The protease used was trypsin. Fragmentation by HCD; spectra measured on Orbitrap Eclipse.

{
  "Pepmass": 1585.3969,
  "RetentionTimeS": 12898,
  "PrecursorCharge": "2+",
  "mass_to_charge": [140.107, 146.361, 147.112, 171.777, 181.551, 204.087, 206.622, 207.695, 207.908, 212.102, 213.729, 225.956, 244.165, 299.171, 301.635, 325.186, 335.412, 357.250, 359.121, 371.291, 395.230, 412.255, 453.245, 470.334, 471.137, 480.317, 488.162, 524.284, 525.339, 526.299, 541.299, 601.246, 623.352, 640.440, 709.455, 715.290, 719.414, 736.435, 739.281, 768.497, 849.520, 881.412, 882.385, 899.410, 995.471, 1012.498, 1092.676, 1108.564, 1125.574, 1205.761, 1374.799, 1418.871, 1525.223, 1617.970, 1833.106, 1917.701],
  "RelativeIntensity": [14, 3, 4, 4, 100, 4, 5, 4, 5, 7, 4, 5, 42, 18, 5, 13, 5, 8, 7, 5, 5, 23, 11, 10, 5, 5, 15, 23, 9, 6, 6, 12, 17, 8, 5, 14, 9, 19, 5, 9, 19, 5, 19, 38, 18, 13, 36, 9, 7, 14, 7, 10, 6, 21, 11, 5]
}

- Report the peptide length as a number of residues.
  Its length is 30 residues.

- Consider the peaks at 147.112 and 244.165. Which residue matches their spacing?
  Observed difference: 97.053. Matching residue: proline (P). Residue mass: 97.053.

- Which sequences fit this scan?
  {"NDEELNK(+56.03)LLGGVTIAQGGVLPNIQAVLLPK": "90%"}

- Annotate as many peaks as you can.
  - y1, 147.11
- int. PN, 212.10
- y2, 244.17
- int. NK(+56.03), 299.17
- int. LPN, 325.19
- y3, 357.25
- b3, 359.12
- int. LNK(+56.03), 412.26
- int. PNIQ, 453.25
- y4, 470.33
- b4-NH3, 471.14
- b4, 488.16
- int. PNIQA, 524.28
- int. LNK(+56.03)L, 525.34
- int. ELNK(+56.03), 541.30
- b5, 601.25
- int. PNIQAV, 623.35
- y6, 640.44
- b6, 715.29
- y7, 768.50
- b7-NH3, 882.39
- b7, 899.41
- b8-NH3, 995.47
- b8, 1012.50
- y10, 1092.68
- b9, 1125.57
- y11, 1205.76
- y14, 1418.87
- y16, 1617.97